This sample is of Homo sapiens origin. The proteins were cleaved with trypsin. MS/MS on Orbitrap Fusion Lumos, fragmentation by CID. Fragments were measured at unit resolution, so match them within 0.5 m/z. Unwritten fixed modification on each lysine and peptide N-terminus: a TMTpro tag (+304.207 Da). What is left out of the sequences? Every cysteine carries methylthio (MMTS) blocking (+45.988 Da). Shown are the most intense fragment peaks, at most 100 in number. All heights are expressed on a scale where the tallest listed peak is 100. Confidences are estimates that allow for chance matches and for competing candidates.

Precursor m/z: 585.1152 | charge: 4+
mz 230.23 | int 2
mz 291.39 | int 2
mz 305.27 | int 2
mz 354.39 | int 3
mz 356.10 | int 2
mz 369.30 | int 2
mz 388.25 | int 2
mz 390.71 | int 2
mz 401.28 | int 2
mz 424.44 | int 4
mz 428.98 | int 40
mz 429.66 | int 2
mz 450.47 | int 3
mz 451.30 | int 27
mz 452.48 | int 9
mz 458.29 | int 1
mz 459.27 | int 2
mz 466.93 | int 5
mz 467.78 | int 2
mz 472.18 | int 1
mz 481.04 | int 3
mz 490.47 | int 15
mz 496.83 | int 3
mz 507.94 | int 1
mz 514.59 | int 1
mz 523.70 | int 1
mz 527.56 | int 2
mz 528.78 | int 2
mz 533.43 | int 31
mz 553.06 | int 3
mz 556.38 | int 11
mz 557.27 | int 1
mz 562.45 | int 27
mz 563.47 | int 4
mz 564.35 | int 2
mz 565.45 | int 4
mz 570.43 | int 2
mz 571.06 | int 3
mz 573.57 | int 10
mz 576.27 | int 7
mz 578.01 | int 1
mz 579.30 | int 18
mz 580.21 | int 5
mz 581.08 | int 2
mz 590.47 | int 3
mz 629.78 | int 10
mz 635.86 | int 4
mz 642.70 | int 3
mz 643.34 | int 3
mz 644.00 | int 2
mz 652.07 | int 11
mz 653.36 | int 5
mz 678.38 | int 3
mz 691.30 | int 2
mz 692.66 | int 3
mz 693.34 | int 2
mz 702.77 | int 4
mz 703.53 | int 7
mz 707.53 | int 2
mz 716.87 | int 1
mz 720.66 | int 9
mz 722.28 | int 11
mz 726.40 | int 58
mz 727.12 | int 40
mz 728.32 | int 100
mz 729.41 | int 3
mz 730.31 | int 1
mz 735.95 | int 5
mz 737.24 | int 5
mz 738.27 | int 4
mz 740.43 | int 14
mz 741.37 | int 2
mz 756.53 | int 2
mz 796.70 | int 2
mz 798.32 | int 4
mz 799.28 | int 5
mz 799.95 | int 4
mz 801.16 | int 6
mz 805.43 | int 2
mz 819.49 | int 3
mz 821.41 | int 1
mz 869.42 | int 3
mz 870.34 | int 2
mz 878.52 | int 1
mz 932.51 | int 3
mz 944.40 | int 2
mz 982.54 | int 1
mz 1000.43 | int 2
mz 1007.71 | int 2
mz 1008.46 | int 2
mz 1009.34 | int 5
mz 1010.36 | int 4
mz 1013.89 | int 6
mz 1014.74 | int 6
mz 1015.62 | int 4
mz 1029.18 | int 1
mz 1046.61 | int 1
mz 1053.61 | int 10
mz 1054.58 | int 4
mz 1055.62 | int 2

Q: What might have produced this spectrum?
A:
#1 KKDALESAMK, probability 0.99

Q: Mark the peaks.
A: 451.30 = y1, 452.48 = y1 13C, 490.47 = b5^3, 533.43 = b6^3, 562.45 = b7^3, 629.78 = b9^3, 653.36 = y3, 722.28 = y4-H2O, 726.40 = b5-H2O^2 or b5-NH3^2, 740.43 = y4, 741.37 = y4 13C, 801.16 = y9^2, 869.42 = y5, 870.34 = y5 13C, 1053.61 = y7, 1054.58 = y7 13C

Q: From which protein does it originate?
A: Protein transport protein Sec16A (SEC16A, O15027), residues 1630 to 1639.

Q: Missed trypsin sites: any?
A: Missed after K1 and K2; count 2.

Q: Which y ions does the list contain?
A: y1, y3, y4, y5, y7 and y9.

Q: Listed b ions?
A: b5, b6, b7 and b9.